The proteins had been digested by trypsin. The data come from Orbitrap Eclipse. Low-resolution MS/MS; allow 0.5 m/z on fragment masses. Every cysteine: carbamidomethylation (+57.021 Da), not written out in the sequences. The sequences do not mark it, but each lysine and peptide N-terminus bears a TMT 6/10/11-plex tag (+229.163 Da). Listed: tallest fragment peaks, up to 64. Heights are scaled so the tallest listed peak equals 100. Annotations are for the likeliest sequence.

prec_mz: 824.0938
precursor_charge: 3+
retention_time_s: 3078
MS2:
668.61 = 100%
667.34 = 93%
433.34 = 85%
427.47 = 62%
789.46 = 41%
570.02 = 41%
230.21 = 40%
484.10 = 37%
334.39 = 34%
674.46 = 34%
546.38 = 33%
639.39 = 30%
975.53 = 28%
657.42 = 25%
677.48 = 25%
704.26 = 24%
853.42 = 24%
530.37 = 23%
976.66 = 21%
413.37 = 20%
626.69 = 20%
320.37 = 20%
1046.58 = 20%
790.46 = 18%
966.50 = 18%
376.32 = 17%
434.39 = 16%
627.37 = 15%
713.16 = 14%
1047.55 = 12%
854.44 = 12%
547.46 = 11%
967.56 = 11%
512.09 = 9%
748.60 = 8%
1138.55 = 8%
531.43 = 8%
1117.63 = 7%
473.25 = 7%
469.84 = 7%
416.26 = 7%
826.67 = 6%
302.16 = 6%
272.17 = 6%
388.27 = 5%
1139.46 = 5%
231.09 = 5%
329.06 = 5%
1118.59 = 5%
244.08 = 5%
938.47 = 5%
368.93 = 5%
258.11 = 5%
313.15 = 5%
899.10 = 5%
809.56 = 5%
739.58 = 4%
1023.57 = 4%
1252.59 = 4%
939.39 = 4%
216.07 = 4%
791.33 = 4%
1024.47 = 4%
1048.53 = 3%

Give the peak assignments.
376.32 -> y1 +K | 433.34 -> y2 +G | 546.38 -> y3 +L | 674.46 -> y4 +Q | 789.46 -> y5 +D | 975.53 -> y6 +W | 1046.58 -> y7 +A | 1117.63 -> y8 +A | 809.56 -> y13(2+) | 473.25 -> b2 +WG | 530.37 -> b3 +G | 667.34 -> b4 +H | 334.39 -> b4(2+) | 853.42 -> b5 +W | 427.47 -> b5(2+) | 966.50 -> b6 +L | 484.10 -> b6(2+) | 1023.57 -> b7 +G | 1138.55 -> b8 +D | 570.02 -> b8(2+) | 1252.59 -> b9 +N | 626.69 -> b9(2+) | 677.48 -> b10(2+) +T | 713.16 -> b11(2+) +A | 748.60 -> b12(2+) +A | 899.10 -> b14(2+) +WD | 657.42 -> y4-NH3 | 668.61 -> b10-H2O(2+) | 388.27 -> a1 | 639.39 -> a4 | 938.47 -> a6 | 434.39 -> y2+i | 531.43 -> b3+i | 547.46 -> y3+i | 790.46 -> y5+i | 854.44 -> b5+i | 967.56 -> b6+i | 976.66 -> y6+i | 1024.47 -> b7+i | 1047.55 -> y7+i | 1118.59 -> y8+i | 1139.46 -> b8+i

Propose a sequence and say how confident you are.
- WGGHWLGDNTAAWDQLGK - high

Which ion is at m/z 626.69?
Peak at m/z 626.69, assigned b9(2+): the first 9 residues (WGGHWLGDN), charge 2+.

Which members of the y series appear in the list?
y1, y2, y3, y4, y5, y6, y7, y8 and y13.

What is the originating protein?
Sucrase-isomaltase, intestinal (Mgam, A0A571BF69), residues 1493 to 1510; it is shared, with other genes numbering 1.